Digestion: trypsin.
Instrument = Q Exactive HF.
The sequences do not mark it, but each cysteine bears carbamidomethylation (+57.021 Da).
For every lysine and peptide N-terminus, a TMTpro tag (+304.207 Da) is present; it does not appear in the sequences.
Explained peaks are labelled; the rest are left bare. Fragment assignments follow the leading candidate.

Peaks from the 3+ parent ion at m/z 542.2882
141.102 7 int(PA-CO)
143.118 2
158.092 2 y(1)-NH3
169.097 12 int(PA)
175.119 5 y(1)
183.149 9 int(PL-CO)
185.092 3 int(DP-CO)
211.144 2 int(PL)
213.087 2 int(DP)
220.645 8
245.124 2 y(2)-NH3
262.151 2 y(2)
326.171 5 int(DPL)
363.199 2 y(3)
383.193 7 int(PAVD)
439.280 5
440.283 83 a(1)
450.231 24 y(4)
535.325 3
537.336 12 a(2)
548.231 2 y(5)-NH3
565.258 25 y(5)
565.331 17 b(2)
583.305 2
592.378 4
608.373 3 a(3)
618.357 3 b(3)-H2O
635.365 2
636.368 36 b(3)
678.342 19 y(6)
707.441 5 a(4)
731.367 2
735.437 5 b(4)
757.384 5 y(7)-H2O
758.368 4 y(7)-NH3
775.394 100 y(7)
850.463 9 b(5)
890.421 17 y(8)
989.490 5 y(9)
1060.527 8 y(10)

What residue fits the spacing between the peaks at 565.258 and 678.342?
The interval measures 113.084 and matches leucine or isoleucine (L/I), residue mass 113.084.

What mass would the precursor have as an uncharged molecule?
1623.843 Da, obtained as 3 × (m/z − 1.00728).

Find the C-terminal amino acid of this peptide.
Residue: arginine (R).

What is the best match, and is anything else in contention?
YPAVDPLDSTSR
Posterior probability: 0.99

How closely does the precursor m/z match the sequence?
We calculate m/z 542.2882, so the error is -0.1 ppm.

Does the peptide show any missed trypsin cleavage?
None present.